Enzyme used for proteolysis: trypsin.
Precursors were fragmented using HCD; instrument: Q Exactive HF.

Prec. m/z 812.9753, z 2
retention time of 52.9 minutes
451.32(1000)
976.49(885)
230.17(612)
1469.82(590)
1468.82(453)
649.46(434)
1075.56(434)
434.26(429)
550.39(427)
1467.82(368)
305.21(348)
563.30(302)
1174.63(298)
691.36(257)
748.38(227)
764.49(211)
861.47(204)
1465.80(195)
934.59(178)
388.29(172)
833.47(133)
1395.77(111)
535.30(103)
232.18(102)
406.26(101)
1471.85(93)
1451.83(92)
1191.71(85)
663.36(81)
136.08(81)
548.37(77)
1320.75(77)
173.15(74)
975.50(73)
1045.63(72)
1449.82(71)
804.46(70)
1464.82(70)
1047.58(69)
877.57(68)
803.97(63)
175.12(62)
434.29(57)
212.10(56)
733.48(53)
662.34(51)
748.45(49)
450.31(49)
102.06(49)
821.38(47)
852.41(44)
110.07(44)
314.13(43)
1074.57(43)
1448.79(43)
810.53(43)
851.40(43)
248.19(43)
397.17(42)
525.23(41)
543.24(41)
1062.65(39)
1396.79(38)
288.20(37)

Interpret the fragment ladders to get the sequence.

The 2+ precursor ion, m/z 812.9753, has neutral mass 1623.936 Da.

Take water plus a proton (19.018) as the start and read the y series from the C-terminus:
y1 451.32: +432.30 = K(+304.21)
y2 550.39: +99.07 = V
y3 649.46: +99.07 = V
y4 764.49: +115.03 = D
y5 877.57: +113.08 = L/I
y6 934.59: +57.02 = G
y7 1062.65: +128.06 = Q
y8 1191.71: +129.06 = E
Last y -> MH+ (whole peptide): 433.23 = E with the terminal +304.21

b series, read from the N-terminus, beginning at a proton (1.007):
b1 434.26: +433.25 = E with the terminal +304.21
b2 563.30: +129.04 = E
b3 691.36: +128.06 = Q
b4 748.38: +57.02 = G
b5 861.47: +113.09 = L/I
b6 976.49: +115.02 = D
b7 1075.56: +99.07 = V
b8 1174.63: +99.07 = V
From: last b ion; to: whole peptide (MH+ - H2O); difference: 432.30 = K(+304.21)

Match: [+304.2071]-EEQGLDVVK[+304.2071], calculated mass 1623.933 Da. Telling L from I takes more than these masses.

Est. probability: 99%
Peak assignments: [(451.32, "y(1)"), (976.49, "b(6)"), (649.46, "y(3)"), (1075.56, "b(7)"), (434.26, "b(1)"), (550.39, "y(2)"), (305.21, "whole tag"), (563.30, "b(2)"), (1174.63, "b(8)"), (691.36, "b(3)"), (748.38, "b(4)"), (764.49, "y(4)"), (861.47, "b(5)"), (934.59, "y(6)"), (833.47, "a(5)"), (535.30, "a(2)"), (406.26, "a(1)"), (1191.71, "y(8)"), (663.36, "a(3)"), (1045.63, "y(7)-NH3"), (804.46, "p-NH3^2"), (877.57, "y(5)"), (803.97, "p-H2O^2"), (434.29, "y(1)-NH3"), (102.06, "imm(E)"), (1062.65, "y(7)")]